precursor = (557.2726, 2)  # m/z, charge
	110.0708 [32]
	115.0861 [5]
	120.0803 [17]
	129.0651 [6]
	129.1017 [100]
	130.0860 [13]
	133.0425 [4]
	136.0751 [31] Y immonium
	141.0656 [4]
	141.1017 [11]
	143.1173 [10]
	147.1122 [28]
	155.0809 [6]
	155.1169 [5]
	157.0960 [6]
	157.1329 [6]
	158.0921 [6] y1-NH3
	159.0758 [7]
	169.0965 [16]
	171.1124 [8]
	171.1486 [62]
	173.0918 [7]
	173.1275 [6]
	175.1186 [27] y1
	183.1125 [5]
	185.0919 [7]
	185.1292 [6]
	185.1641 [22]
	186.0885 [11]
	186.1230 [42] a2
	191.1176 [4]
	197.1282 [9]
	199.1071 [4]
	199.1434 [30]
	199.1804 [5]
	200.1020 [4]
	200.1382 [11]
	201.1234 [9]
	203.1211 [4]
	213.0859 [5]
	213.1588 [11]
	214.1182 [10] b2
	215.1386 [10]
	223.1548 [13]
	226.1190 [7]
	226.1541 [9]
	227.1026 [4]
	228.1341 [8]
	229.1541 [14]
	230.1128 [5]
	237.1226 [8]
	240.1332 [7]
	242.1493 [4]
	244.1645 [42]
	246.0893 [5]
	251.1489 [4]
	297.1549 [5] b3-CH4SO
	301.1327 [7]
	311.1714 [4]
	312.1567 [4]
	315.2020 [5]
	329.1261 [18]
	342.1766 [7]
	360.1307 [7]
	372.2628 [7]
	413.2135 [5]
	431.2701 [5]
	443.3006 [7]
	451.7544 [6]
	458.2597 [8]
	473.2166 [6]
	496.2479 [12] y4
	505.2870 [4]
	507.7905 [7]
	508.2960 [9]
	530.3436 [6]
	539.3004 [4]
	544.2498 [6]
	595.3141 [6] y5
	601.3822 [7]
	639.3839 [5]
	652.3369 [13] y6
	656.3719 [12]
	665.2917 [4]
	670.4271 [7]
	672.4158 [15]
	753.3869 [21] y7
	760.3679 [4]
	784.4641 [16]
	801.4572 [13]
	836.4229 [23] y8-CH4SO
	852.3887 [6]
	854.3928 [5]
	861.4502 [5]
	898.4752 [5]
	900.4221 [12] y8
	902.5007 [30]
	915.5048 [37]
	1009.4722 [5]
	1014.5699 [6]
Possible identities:
* NVM(ox)TGVYTGR 0.90
PTMs: oxidation on M3
Theoretical neutral mass: 1112.5284 Da
Matched intensity: 18%
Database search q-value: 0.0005
Neutral mass: 1112.531 Da
Termini: one end was not made by the enzyme

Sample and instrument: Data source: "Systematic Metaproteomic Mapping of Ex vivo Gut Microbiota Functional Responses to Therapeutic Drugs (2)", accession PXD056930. Enzymatic digestion was performed using trypsin. MS/MS on Orbitrap Exploris 480, fragmentation by HCD.